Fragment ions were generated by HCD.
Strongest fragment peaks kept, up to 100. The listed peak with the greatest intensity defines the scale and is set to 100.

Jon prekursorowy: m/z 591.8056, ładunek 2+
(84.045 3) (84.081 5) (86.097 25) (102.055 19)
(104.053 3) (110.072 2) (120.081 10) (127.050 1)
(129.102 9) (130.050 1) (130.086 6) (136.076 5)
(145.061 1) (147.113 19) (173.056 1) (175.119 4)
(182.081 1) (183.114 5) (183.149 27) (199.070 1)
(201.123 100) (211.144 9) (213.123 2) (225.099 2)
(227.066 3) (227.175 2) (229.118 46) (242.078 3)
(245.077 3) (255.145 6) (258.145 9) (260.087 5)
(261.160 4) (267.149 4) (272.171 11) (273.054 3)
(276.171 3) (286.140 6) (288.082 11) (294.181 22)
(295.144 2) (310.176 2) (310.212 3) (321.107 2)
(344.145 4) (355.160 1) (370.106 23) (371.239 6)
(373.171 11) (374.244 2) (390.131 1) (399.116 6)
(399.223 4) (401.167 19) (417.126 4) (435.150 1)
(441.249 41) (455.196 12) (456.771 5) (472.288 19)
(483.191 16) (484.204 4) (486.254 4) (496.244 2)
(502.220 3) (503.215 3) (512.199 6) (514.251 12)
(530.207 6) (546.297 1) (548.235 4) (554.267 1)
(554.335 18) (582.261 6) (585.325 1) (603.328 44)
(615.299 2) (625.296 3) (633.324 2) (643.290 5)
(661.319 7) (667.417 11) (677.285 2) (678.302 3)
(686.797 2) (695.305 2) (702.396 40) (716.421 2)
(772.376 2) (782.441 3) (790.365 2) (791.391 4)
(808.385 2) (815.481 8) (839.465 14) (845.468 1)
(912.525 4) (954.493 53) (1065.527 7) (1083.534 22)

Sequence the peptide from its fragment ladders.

Given a precursor m/z of 591.8056 and a charge of 2+, the neutral mass equals 1181.597 Da.

y ladder (C-terminus first), start = water + proton (19.018):
y1 147.113: +128.095 = K
y2 294.181: +147.068 = F
y3 441.249: +147.068 = F
y4 554.335: +113.086 = L/I
y5 667.417: +113.082 = L/I
y6 782.441: +115.024 = D
y7 839.465: +57.024 = G
y8 954.493: +115.028 = D
y9 1083.534: +129.041 = E
Going from the last y ion to the whole peptide (MH+): 99.07 = V

Stepping through the b ions from the N-terminus, beginning from a proton (1.007):
b2 229.118: +228.111 = a gap that could be D + L/I, or E + V, or M + P
b3 344.145: +115.027 = D
b4 401.167: +57.022 = G

VEDGDIIFFK matches; calculated mass 1181.597 Da. These steps cannot tell L from I.

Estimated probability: 99%
Ion assignments:
84.05 → imm. E-H2O
84.08 → imm. K-NH3
86.10 → imm. L/I
102.06 → imm. E
120.08 → imm. F
129.10 → y1-H2O+
130.09 → y1-NH3+
145.06 → DG-CO internal
147.11 → y1+
173.06 → DG internal
201.12 → a2+
227.07 → ED-H2O internal
227.18 → II internal
229.12 → b2+
245.08 → ED internal
261.16 → IF internal
267.15 → FF-CO internal
276.17 → y2-H2O+
286.14 → GDI internal
288.08 → DGD internal
294.18 → y2+
295.14 → FF internal
344.15 → b3+
373.17 → a4+
374.24 → IIF internal
399.22 → GDII internal
401.17 → b4+
417.13 → EDGD internal
441.25 → y3+
554.34 → y4+
667.42 → y5+
782.44 → y6+
839.47 → y7+
954.49 → y8+
1065.53 → y9-H2O+
1083.53 → y9+